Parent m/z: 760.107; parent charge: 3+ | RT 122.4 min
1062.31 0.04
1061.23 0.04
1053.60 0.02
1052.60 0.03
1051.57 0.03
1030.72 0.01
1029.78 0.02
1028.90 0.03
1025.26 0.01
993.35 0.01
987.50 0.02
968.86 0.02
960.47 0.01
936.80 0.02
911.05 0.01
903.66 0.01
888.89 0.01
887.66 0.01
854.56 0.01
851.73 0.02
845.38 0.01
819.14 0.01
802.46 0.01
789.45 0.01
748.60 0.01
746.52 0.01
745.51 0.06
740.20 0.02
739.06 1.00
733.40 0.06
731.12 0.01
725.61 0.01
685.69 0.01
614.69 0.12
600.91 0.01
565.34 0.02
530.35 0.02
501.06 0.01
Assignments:
614.69,y7++
745.51,y9++ +FD
851.73,y11++ +PD
1051.57,b7
Likeliest peptide: [+229.1629]-ISM[+15.9949]PDFDLNLK[+229.1629]GPK[+229.1629] (strong)
Mods: a TMT 6/10/11-plex tag on the N-terminus, oxidation on M3, a TMT 6/10/11-plex tag on K11 and a TMT 6/10/11-plex tag on K14; Bonds covered: 3 of 13; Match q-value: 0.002; Protein: Neuroblast differentiation-associated protein AHNAK (AHNAK, Q09666); Position in protein: 3671-3684; Residues the ladder does not order: I1-M3, P4-D5, F6-D7, L8-K14

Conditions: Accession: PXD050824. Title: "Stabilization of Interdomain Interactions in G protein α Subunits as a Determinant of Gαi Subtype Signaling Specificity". Derived from Homo sapiens. The digestion used trypsin. Instrument used: Orbitrap Fusion. Fragmentation used: CID. Expect fragment mass errors of up to 0.5 m/z.